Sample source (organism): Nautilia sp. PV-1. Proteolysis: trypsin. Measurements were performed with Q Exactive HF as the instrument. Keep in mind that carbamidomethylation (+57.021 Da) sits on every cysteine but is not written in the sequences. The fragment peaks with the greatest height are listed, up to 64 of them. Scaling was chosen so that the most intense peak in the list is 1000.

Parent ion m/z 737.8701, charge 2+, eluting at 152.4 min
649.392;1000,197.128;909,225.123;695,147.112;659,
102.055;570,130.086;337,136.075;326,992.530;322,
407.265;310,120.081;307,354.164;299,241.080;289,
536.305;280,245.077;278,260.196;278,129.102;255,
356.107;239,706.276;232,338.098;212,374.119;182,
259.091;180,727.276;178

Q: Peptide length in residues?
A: Residue count: 12.

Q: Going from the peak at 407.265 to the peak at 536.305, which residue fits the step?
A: The gap amounts to 129.040; the matching residue is glutamate (E) at residue mass 129.043.

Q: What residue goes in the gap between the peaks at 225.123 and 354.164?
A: A residue mass of 129.043, that of glutamate (E), matches the observed gap of 129.041.

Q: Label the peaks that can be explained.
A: y(1) at 147.112 | y(2) at 260.196 | y(3) at 407.265 | y(4) at 536.305 | y(5) at 649.392 | y(8) at 992.530 | b(2) at 225.123 | b(3) at 354.164 | b(6) at 727.276 | y(1)-H2O at 129.102 | y(1)-NH3 at 130.086 | a(2) at 197.128 | int(EE-H2O) at 241.080 | int(ED) at 245.077 | int(EE) at 259.091 | int(EED-H2O) at 356.107 | int(EED) at 374.119 | imm(E) at 102.055 | imm(F) at 120.081

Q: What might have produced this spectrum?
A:
#1 [Gln->pyro-Glu]-QIEEDEVLEFLK (99%)